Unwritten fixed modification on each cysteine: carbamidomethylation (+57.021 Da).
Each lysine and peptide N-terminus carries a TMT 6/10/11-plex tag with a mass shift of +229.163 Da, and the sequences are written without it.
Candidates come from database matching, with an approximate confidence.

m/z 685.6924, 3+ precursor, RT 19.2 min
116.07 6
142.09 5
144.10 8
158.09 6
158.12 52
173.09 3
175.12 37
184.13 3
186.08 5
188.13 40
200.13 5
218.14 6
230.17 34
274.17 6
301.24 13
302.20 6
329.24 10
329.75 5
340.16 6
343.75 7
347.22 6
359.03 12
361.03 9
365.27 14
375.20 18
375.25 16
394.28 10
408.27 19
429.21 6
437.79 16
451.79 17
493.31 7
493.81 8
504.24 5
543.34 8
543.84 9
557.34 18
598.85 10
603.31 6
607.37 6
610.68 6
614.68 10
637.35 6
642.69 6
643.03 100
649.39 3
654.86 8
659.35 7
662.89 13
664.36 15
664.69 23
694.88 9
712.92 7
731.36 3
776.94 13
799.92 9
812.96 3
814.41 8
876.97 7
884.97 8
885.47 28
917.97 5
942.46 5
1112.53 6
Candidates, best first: {"VKESM(+15.99)QM(+15.99)QVEAER": "secure, 99%"}
Modifications: oxidation on M5 and oxidation on M7
Formula: C79[13C]8H149N21[15N]2O29S2
Monoisotopic mass: 2054.0542 Da
Error: +0.6 ppm
Matched intensity: 28%
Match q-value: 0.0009
Source protein: Stomatin-like protein 2, mitochondrial (Stoml2, Q99JB2)
Stretches of unproven order: M5-M7, A11-E12
Marked peaks: y_1-17 at 158.09, y_1 at 175.12, whole tag at 230.17, a_1 at 301.24, b_1 at 329.24, b_2^2+ at 343.75, y_3 at 375.20, b_3^2+ at 408.27, b_4^2+ at 451.79, y_4 at 504.24, y_5 at 603.31, precursor-64^3+ at 664.36, precursor-64^3+ isotope at 664.69, y_6 at 731.36, y_7-64 at 814.41, y_8-64 at 942.46

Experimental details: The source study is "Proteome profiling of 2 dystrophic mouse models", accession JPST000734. The sample is from Mus musculus. Sample details: strain: C57BL/6 background; material: tibialis anterior muscle; health: mixed: healthy and Duchenne muscular dystrophy models; multiplexed genotypes: wild type, mdx, mdx52 (3 mice each); fraction: IEF fraction 72. The proteins underwent trypsin digestion. Fragment spectra were generated by HCD and measured on Q Exactive.